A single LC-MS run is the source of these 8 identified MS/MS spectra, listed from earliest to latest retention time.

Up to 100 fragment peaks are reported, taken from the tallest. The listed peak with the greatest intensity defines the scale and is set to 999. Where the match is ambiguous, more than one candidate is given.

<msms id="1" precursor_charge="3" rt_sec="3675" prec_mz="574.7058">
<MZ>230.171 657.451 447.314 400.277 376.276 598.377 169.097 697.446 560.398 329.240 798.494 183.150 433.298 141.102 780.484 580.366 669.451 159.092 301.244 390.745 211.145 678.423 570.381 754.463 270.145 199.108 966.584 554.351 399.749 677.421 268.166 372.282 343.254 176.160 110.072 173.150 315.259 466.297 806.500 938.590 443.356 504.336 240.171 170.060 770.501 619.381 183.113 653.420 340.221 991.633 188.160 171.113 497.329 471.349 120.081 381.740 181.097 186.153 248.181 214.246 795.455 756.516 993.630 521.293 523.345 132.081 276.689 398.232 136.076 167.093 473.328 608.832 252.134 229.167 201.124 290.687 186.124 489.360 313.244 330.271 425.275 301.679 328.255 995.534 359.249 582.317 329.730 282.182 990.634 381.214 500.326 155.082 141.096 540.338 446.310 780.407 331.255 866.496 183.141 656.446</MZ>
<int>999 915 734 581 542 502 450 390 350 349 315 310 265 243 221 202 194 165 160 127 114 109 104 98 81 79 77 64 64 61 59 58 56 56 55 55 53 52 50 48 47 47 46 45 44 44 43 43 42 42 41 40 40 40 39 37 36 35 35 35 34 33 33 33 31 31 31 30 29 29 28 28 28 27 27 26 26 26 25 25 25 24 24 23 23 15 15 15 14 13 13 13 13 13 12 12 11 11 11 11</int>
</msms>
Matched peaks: 141.102 int AP-CO, 169.097 int AP, 171.113 int AV, 181.097 int PT-H2O, 183.113 int TV-H2O, 183.150 int PL-CO, 199.108 int PT, 201.124 int TV, 211.145 int PL, 230.171 cleaved tag, 252.134 int APT-H2O, 268.166 int PAV, 270.145 int APT, 282.182 int PLA, 301.244 a1+, 329.240 b1+, 359.249 y1-NH3+, 372.282 a2+, 376.276 y1+, 400.277 b2+, 447.314 y2+, 497.329 b3+, 554.351 y9-NH3++, 560.398 y3+, 570.381 a4+, 580.366 b4-H2O+, 598.377 b4+, 657.451 y4+, 669.451 a5+, 697.446 b5+, 756.516 y5+, 770.501 a6+, 780.484 b6-H2O+, 798.494 b6+, 938.590 a8+, 966.584 b8+
Best candidate: [TMT6plex]-VAPTVTPAVPLAK[TMT6plex]
Estimated confidence: 99%
Modified residues: a TMT 6/10/11-plex tag on the N-terminus and a TMT 6/10/11-plex tag on K13
Chemical formula: C75[13C]8H142N16[15N]2O20
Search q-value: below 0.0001
Order not fixed by the main ion series: P7-A8

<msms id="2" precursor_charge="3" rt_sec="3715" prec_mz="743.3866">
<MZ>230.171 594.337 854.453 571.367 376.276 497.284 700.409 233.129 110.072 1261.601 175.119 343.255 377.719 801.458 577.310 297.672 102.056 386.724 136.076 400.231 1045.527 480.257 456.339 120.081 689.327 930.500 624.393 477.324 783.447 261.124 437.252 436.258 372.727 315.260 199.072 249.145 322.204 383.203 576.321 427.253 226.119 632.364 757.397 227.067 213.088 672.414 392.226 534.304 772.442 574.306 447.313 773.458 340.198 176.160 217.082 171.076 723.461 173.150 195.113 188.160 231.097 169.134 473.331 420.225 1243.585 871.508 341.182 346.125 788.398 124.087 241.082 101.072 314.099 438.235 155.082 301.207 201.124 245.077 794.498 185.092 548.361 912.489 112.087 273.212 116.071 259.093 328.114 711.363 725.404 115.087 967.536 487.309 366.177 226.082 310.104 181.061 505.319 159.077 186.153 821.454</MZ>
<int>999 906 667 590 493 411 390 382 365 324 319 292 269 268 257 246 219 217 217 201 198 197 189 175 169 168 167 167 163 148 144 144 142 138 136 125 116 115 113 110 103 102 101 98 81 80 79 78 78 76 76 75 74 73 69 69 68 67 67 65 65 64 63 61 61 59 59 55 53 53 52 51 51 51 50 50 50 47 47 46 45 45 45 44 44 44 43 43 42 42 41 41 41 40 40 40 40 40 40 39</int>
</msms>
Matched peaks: 101.072 Q immonium, 102.056 E immonium, 112.087 R-NH3 immonium, 136.076 Y immonium, 175.119 y1+, 195.113 int PP, 199.072 int DT-H2O, 213.088 int ET-H2O, 217.082 int DT, 226.119 int PQ, 227.067 int DE-H2O, 230.171 cleaved tag, 231.097 int ET, 233.129 int PY-CO, 245.077 int DE, 249.145 y4++, 261.124 int PY, 297.672 y5++, 315.260 a1+, 328.114 int DET-H2O, 343.255 b1+, 346.125 int DET, 383.203 y3-NH3+, 400.231 y3+, 420.225 int PPPQ, 456.339 b2+, 480.257 y4-NH3+, 497.284 y4+, 571.367 b3+, 577.310 y5-NH3+, 594.337 y5+, 672.414 a4+, 700.409 b4+, 757.397 y6+, 773.458 a5+, 783.447 b5-H2O+, 801.458 b5+, 854.453 y7+, 912.489 b6-H2O+, 930.500 b6+, 967.536 y8+, 1045.527 b7+, 1243.585 b9-H2O+, 1261.601 b9+
Best candidate: [TMT6plex]-ILDETEDTDLPYPPPQR
Estimated confidence: 99%
Modified residues: a TMT 6/10/11-plex tag on the N-terminus
Chemical formula: C96[13C]4H155N22[15N]O34
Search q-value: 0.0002
Order not fixed by the main ion series: T8-D9, P15-Q16

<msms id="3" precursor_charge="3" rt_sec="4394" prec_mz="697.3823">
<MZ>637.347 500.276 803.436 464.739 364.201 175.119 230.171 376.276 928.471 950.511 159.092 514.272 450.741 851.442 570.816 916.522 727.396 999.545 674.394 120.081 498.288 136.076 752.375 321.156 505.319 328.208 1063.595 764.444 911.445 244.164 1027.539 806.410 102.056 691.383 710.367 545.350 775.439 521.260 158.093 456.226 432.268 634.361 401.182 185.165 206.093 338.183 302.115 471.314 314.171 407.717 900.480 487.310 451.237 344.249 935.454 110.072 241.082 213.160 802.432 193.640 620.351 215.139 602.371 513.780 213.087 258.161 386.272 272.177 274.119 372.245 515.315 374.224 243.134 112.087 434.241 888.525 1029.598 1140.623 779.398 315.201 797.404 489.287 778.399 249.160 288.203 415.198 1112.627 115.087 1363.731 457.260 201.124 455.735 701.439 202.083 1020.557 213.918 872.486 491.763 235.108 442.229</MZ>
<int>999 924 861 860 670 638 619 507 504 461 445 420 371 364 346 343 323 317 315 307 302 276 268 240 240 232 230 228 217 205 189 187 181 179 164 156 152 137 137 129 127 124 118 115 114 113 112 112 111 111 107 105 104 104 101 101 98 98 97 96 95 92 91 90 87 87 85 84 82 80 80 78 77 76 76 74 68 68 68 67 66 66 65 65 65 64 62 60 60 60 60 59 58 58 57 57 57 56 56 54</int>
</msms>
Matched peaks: 102.056 E immonium, 112.087 R-NH3 immonium, 136.076 Y immonium, 158.093 y1-NH3+, 159.092 W immonium, 175.119 y1+, 185.165 int VI-CO, 193.640 b1++, 202.083 int SN, 213.087 int PD, 213.160 int VI, 230.171 cleaved tag, 258.161 b2++, 274.119 int DW-CO, 302.115 int DW, 314.171 int VVD, 321.156 y2-NH3+, 338.183 y2+, 364.201 b4++, 386.272 b1+, 401.182 int VDW, 407.717 b5++, 415.198 int DWL, 434.241 y3-NH3+, 455.735 b6-H2O++, 456.226 b6-NH3++, 464.739 b6++, 498.288 b2-NH3+, 514.272 b7++, 515.315 b2+, 570.816 b8++, 620.351 b9++, 637.347 y4+, 691.383 prec-H2O+++, 710.367 b4-NH3+, 727.396 b4+, 752.375 y5+, 797.404 b5-NH3+, 851.442 y6+, 900.480 a6+, 911.445 b6-NH3+, 928.471 b6+, 950.511 y7+, 999.545 a7+, 1027.539 b7+, 1063.595 y8+, 1112.627 a8+, 1140.623 b8+, 1363.731 y11+
Best candidate: [TMT6plex]-REPDSNVIVVDWLYR
Estimated confidence: 99%
Modified residues: a TMT 6/10/11-plex tag on the N-terminus
Chemical formula: C92[13C]4H149N24[15N]O27
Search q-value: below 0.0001
Order not fixed by the main ion series: P3-D4, W12-L13
Looks chimeric with: [TMT6plex]-TTLEELLEEDGEEK[TMT6plex] (3+, m/z 698.37): 376.276 y1+, 432.268 b2+, 505.319 y2+, 545.350 b3+, 634.361 y3+, 674.394 b4+, 803.436 b5+, 806.410 y5+, 916.522 b6+, 935.454 y6+, 1029.598 b7+

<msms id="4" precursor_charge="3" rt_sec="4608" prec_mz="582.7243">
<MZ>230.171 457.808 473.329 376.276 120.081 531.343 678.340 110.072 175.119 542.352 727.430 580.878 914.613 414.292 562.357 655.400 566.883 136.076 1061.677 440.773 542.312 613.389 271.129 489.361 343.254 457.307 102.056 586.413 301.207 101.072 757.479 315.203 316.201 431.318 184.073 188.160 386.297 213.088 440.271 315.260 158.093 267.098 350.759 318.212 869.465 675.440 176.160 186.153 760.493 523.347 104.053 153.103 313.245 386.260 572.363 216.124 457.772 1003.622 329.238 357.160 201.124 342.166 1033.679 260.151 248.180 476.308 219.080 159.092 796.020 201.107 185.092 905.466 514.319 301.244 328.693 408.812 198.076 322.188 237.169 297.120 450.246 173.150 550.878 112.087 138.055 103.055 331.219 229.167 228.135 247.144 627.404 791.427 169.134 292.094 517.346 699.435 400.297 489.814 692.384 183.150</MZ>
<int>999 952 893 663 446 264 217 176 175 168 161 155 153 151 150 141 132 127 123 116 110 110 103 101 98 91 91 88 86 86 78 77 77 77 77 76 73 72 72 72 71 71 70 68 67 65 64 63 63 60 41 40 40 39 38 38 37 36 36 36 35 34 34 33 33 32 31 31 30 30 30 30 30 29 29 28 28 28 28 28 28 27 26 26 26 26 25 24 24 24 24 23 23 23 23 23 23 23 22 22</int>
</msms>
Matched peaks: 120.081 F immonium, 230.171 cleaved tag, 237.169 y2++, 315.260 a1+, 343.254 b1+, 350.759 b2++, 376.276 y1+, 400.297 b3++, 457.808 b4++, 473.329 y2+, 531.343 b5++, 572.363 b6-NH3++, 580.878 b6++, 586.413 y3+, 914.613 b4+, 1033.679 a5+, 1061.677 b5+
Best candidate: [TMT6plex]-IK[TMT6plex]VDFVIPK[TMT6plex]
Estimated confidence: 99%
Modified residues: a TMT 6/10/11-plex tag on the N-terminus, a TMT 6/10/11-plex tag on K2 and a TMT 6/10/11-plex tag on K9
Chemical formula: C76[13C]12H147N14[15N]3O18
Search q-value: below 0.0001
Order not fixed by the main ion series: none

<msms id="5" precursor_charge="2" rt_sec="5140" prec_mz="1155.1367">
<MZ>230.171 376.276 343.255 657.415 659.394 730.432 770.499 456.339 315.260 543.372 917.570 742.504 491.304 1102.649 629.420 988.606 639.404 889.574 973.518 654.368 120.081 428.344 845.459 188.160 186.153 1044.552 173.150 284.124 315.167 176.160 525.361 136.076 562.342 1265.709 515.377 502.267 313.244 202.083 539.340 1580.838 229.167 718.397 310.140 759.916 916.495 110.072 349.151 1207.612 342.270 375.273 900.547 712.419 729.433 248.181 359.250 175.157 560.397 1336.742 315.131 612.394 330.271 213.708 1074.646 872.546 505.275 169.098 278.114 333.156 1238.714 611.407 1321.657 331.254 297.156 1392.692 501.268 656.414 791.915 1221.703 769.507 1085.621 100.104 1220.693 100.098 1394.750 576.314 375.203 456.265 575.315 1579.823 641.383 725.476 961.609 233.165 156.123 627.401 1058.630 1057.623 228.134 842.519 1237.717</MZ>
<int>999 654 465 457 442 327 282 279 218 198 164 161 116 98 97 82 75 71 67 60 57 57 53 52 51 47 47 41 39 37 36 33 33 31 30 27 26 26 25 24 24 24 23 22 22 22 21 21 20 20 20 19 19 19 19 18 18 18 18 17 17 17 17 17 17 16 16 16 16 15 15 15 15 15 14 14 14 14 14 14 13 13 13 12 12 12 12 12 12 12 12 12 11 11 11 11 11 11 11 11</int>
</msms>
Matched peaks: 120.081 F immonium, 136.076 Y immonium, 169.098 int AP, 202.083 int SN, 228.134 int NL, 230.171 cleaved tag, 278.114 int NY, 284.124 int DAP, 297.156 int LSN-H2O, 315.131 int AGAD, 315.167 int LSN, 315.260 a1+, 333.156 int FAN, 343.255 b1+, 349.151 int ANY, 359.250 y1-NH3+, 375.203 int NLF, 376.276 y1+, 428.344 a2+, 456.339 b2+, 491.304 y2+, 515.377 a3+, 525.361 b3-H2O+, 543.372 b3+, 562.342 y3+, 629.420 a4+, 639.404 b4-H2O+, 641.383 y4-H2O+, 657.415 b4+, 659.394 y4+, 712.419 y5-H2O+, 730.432 y5+, 742.504 a5+, 770.499 b5+, 845.459 y6+, 889.574 a6+, 900.547 b6-NH3+, 916.495 y7+, 917.570 b6+, 973.518 y8+, 988.606 b7+, 1044.552 y9+, 1074.646 a8+, 1085.621 b8-NH3+, 1102.649 b8+, 1207.612 y10+, 1237.717 a9+, 1238.714 a9+ isotope, 1265.709 b9+, 1321.657 y11+, 1336.742 b10+, 1392.692 y12+, 1579.823 b13+
Best candidate: [TMT6plex]-LLSNLFANYAGADAPADK[TMT6plex]
Estimated confidence: 99%
Modified residues: a TMT 6/10/11-plex tag on the N-terminus and a TMT 6/10/11-plex tag on K18
Chemical formula: C99[13C]8H167N23[15N]2O31
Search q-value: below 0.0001
Order not fixed by the main ion series: none

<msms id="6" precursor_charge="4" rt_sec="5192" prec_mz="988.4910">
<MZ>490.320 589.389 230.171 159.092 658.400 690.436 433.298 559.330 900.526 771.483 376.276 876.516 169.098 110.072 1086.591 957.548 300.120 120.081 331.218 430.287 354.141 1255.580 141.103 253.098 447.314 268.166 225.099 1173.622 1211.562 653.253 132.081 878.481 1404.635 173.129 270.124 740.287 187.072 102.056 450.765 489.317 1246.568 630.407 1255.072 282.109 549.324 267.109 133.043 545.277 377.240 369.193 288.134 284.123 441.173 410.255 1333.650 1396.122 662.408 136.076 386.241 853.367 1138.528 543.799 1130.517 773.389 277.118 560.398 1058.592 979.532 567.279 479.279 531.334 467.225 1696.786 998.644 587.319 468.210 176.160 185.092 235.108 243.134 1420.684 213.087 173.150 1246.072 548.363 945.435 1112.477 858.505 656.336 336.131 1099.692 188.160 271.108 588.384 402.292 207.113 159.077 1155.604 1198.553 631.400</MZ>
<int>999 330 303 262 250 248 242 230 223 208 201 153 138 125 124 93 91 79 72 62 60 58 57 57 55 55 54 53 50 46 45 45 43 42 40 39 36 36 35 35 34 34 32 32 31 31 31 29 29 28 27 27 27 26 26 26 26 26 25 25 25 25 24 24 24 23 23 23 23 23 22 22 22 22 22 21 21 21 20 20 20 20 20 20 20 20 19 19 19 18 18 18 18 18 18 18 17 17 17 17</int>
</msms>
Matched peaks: 102.056 E immonium, 110.072 H immonium, 120.081 F immonium, 133.043 C(cam) immonium, 141.103 int PA-CO, 159.077 int EG-CO, 159.092 W immonium, 169.098 int PA, 185.092 int SP, 187.072 int EG, 207.113 int SF-CO, 213.087 int DP, 225.099 int SH, 230.171 cleaved tag, 235.108 int SF, 243.134 int LE, 267.109 int HE, 268.166 int PAV, 270.124 int WT-H2O, 277.118 int FE, 282.109 int PSD-H2O, 284.123 int DPA, 288.134 int WT, 300.120 int PSD, 331.218 b1+, 336.131 int SHE-H2O, 354.141 int SHE, 376.276 y1+, 402.292 a2+, 430.287 b2+, 433.298 y2+, 441.173 int SHES, 467.225 int LSHE, 468.210 int PSDPA, 490.320 y3+, 531.334 a3+, 559.330 b3+, 567.279 int PSDPAV, 589.389 y4+, 630.407 a4+, 658.400 b4+, 690.436 y5+, 771.483 b5+, 858.505 y6-H2O+, 876.516 y6+, 900.526 b6+, 957.548 b7+, 1058.592 a8+, 1086.591 b8+, 1155.604 b9-H2O+, 1173.622 b9+, 1211.562 b19++, 1246.072 b20-H2O++, 1246.568 b20-H2O++ isotope, 1255.072 b20++, 1255.580 b20++ isotope, 1333.650 b10+, 1404.635 b23++, 1420.684 b11+, 1696.786 b13+
Best candidate: [TMT6plex]-TVEVLEGESC[Carbamidomethyl]SFEC[Carbamidomethyl]VLSHESPSDPAVWTVGGK[TMT6plex]
Estimated confidence: 99%
Modified residues: a TMT 6/10/11-plex tag on the N-terminus, carbamidomethylation on C10, carbamidomethylation on C14 and a TMT 6/10/11-plex tag on K32
Chemical formula: C166[13C]8H270N40[15N]2O58S2
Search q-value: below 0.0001
Order not fixed by the main ion series: F12-E13, C14-E19, P21-D23, P24-V26

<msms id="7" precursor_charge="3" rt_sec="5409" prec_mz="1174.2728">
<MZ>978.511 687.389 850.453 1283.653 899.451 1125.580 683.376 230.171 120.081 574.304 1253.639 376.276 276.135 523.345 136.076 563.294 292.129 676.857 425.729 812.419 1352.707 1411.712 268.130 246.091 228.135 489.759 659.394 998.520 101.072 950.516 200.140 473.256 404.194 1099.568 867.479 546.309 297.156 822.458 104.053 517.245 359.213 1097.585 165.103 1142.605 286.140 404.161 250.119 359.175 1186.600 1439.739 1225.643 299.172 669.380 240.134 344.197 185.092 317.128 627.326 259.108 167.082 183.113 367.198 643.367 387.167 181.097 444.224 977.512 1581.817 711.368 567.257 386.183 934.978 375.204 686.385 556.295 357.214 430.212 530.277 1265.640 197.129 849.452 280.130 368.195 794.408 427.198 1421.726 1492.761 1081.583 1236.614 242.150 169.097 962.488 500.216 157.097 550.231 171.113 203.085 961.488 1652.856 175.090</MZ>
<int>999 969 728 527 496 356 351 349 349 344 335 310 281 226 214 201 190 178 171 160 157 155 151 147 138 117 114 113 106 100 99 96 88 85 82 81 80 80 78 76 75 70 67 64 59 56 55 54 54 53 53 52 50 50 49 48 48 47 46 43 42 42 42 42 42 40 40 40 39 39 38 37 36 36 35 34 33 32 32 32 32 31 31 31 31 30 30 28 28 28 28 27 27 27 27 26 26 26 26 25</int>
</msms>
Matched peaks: 101.072 Q immonium, 104.053 M immonium, 120.081 F immonium, 136.076 Y immonium, 157.097 int PS-CO, 167.082 int PS-H2O, 169.097 int AP, 171.113 int GL, 175.090 int AM-CO, 185.092 int PS, 200.140 int QV-CO, 203.085 int AM, 228.135 int QV, 230.171 cleaved tag, 242.150 int IAG, 246.091 int MN, 268.130 int PST-H2O, 276.135 int QF, 286.140 int PST, 292.129 int YQ, 299.172 int NIA, 317.128 int AMN, 359.175 int MNI, 359.213 b1+, 375.204 int FQV, 376.276 y1+, 404.161 int SAMN, 404.194 int QFQ, 430.212 int AMNI, 473.256 b2+, 523.345 y2+, 546.309 a3+, 556.295 b3-H2O+, 567.257 int YQFQ, 574.304 b3+, 659.394 a4+, 669.380 b4-H2O+, 683.376 y3+, 687.389 b4+, 794.408 y4-H2O+, 812.419 y4+, 822.458 a5+, 850.453 b5+, 899.451 y5+, 950.516 a6+, 961.488 b6-NH3+, 962.488 b6-NH3+ isotope, 978.511 b6+, 998.520 y6+, 1097.585 a7+, 1099.568 y7+, 1125.580 b7+, 1186.600 y8+, 1225.643 a8+, 1236.614 b8-NH3+, 1253.639 b8+, 1265.640 y9-H2O+, 1283.653 y9+, 1352.707 b9+, 1411.712 y11+, 1421.726 b10-H2O+, 1439.739 b10+, 1492.761 b11-H2O+, 1581.817 y13+, 1652.856 y14+
Best candidate: [TMT6plex]-ENTLYQFQVSAMNIAGLGAPSTVSEC[Carbamidomethyl]FK[TMT6plex]
Estimated confidence: 99%
Modified residues: a TMT 6/10/11-plex tag on the N-terminus, carbamidomethylation on C26 and a TMT 6/10/11-plex tag on K28
Chemical formula: C150[13C]8H248N36[15N]2O48S2
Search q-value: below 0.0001
Order not fixed by the main ion series: A11-I14, G16-L17, G18-A19

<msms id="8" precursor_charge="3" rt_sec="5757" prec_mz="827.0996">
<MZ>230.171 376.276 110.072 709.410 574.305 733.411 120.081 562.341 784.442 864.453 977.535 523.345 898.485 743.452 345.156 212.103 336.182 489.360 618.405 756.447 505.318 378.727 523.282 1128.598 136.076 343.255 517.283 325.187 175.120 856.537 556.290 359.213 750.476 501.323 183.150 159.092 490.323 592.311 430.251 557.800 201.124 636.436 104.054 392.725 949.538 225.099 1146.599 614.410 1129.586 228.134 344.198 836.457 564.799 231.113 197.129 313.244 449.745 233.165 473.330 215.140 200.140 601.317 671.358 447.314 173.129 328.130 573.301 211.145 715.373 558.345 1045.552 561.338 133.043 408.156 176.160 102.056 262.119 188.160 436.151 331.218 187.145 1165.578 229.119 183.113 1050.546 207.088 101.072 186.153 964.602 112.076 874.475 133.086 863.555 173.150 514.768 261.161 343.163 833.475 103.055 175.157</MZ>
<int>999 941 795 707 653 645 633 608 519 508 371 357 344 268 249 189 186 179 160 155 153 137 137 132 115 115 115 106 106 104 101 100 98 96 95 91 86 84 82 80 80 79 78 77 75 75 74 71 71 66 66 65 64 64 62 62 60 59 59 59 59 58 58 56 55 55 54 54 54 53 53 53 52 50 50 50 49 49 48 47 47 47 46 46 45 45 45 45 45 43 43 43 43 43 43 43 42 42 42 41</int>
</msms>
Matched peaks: 101.072 Q immonium, 102.056 E immonium, 104.054 M immonium, 110.072 H immonium, 120.081 F immonium, 159.092 W immonium, 230.171 cleaved tag, 343.255 b1+, 376.276 y1+, 489.360 y2+, 490.323 b2+, 557.800 b7++, 592.311 b8-H2O++, 601.317 b8++, 618.405 y3+, 715.373 b10++, 733.411 b4+, 836.457 a5+, 864.453 b5+, 949.538 a6+, 977.535 b6+, 1050.546 y6+, 1165.578 y7+
Best candidate: [TMT6plex]-LFQDMLHSIDWMDEIK[TMT6plex]
Estimated confidence: 99%
Modified residues: a TMT 6/10/11-plex tag on the N-terminus and a TMT 6/10/11-plex tag on K16
Chemical formula: C107[13C]8H177N23[15N]2O31S2
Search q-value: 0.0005
Order not fixed by the main ion series: Q3-D4, W11-D13

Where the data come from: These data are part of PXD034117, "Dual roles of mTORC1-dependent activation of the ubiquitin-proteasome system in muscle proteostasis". The sample comes from Mus musculus. The sample: material: skeletal muscle. Peptides were generated by digestion with trypsin. Measured on Q Exactive HF.